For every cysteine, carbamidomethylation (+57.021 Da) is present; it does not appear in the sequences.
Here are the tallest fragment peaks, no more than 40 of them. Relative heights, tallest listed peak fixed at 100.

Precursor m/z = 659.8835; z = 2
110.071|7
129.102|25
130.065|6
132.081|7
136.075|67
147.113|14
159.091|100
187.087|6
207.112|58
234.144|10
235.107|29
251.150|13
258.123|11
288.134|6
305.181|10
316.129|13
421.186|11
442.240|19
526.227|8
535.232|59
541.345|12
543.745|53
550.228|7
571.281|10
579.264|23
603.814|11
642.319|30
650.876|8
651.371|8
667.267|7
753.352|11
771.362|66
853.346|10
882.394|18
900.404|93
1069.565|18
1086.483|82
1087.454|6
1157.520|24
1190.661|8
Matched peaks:
m/z 147.11: y1+
m/z 1190.66: y11+
m/z 129.10: y1-H2O+
m/z 650.88: p-H2O++
m/z 651.37: p-NH3++
Possible sequences: {"KSSGLEITDKIK": 0.60}
Likely also present: YAWEEAEHASK (2+), giving y2+ 234.14, b2+ 235.11, y3+ 305.18, b3+ 421.19, y4+ 442.24, b4+ 550.23, y5+ 571.28, y6+ 642.32, y7+ 771.36, y8+ 900.40, y9+ 1086.48, b9+ 1087.45, y10+ 1157.52

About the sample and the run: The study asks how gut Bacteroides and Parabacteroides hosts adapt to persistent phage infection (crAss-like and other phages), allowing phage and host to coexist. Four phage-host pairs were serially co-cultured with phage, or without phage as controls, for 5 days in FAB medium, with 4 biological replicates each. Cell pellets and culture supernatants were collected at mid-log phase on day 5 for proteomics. Digestion protease: trypsin. Instrument used: Orbitrap Exploris 480. Fragmentation used: HCD.